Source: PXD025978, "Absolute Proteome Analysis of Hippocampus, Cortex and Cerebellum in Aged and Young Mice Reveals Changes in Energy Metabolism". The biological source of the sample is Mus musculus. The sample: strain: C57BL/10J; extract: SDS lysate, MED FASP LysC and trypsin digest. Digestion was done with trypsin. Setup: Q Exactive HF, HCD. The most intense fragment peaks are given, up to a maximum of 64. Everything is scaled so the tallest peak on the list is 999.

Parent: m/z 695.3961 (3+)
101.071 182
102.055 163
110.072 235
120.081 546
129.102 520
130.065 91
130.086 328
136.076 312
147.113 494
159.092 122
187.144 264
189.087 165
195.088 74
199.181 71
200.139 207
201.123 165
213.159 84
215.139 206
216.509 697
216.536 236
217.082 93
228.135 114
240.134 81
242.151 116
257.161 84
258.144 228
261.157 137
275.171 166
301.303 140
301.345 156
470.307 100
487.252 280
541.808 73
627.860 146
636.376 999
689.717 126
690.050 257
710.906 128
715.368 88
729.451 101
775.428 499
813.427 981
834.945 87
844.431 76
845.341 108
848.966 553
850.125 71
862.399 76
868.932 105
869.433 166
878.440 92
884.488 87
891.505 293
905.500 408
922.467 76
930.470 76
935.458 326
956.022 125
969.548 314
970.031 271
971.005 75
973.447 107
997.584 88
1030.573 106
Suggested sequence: RLSLPMDIRLPQEFLQK [confident, 99%]
Mass error: +2.5 ppm | Bonds covered: 8 of 16 | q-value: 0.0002 | From protein: Cyclin-dependent kinase 18 (Cdk18, Q04899) | Organism: Mus musculus | Neutral mass: 2083.166 Da | Residues whose order the peaks leave open: R1-L4, P5-D7, I8-R9, L10-Q12
Fragment annotation: 101.07: Imm-Q | 102.06: Imm-E | 120.08: Imm-F | 129.10: y1-H2O | 130.09: y1-NH3 | 147.11: y1 | 201.12: int(LS) | 242.15: int(LQ) | 257.16: y2-H2O | 258.14: y2-NH3 | 261.16: int(FL) | 275.17: y2 | 470.31: b4 | 541.81: b9++ | 627.86: y10-NH3++ | 636.38: y10++ | 689.72: parent-NH3+++ | 690.05: parent-NH3+++ isotope | 710.91: b12++ | 775.43: b13++ | 813.43: b7 | 848.97: b14++ | 905.50: b15++ | 956.02: y16-NH3++